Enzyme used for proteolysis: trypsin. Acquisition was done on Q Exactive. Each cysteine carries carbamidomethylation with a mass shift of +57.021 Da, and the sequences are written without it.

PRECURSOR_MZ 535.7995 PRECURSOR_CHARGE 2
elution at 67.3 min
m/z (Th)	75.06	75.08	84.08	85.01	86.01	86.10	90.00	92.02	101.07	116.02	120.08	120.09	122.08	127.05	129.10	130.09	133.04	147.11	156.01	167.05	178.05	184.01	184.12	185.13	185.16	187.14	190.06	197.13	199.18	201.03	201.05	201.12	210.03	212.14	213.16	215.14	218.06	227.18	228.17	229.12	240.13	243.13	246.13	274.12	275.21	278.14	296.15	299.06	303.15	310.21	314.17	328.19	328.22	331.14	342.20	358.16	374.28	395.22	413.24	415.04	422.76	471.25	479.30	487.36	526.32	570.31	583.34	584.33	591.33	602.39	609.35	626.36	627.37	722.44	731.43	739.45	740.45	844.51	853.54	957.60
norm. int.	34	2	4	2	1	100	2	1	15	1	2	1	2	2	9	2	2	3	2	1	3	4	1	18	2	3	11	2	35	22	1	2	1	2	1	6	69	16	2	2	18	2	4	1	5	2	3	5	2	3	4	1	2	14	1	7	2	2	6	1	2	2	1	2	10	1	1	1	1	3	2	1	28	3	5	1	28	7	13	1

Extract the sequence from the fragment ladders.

The precursor ion (m/z 535.7995, charge 2+) has a neutral mass of 1069.584 Da.

Beginning at water plus a proton (19.018), read the y ions from the C-terminus:
y1 185.13: +166.11 = R(+10.01)
y2 314.17: +129.04 = E
y3 413.24: +99.07 = V
y4 526.32: +113.08 = L/I
y5 627.37: +101.05 = T
y6 740.45: +113.08 = L/I
y7 853.54: +113.09 = L/I
Remainder from the last y ion to MH+: 217.05 = possibly C(+57.02) + G

b series, read from the N-terminus, starting from a proton (1.007):
b2 218.06: +217.05 = possibly C(+57.02) + G
b3 331.14: +113.08 = L/I

Combined: [gap 217.05]LLTLVER(+10). These steps give only the mass of each gap. I and L are not distinguished.

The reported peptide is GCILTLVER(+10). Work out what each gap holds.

217.05: GC(cam), 217.052 by calculation
The peptide's calculated mass is 1069.583 Da.

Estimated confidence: confident
Assignments:
86.10,imm L/I
133.04,imm C(cam)
185.13,y1
185.16,internal-LV-CO
187.14,internal-LT-CO
190.06,a2
197.13,internal-LT-H2O
199.18,internal-IL-CO
201.12,internal-VE-CO
213.16,internal-LV
215.14,internal-LT
218.06,b2
227.18,internal-IL
229.12,internal-VE
246.13,internal-CI-CO
274.12,internal-CI
303.15,a3
310.21,internal-ILT-H2O
314.17,y2
328.22,internal-ILT
331.14,b3
342.20,internal-LVE
413.24,y3
526.32,y4
627.37,y5
722.44,y6-H2O
740.45,y6
853.54,y7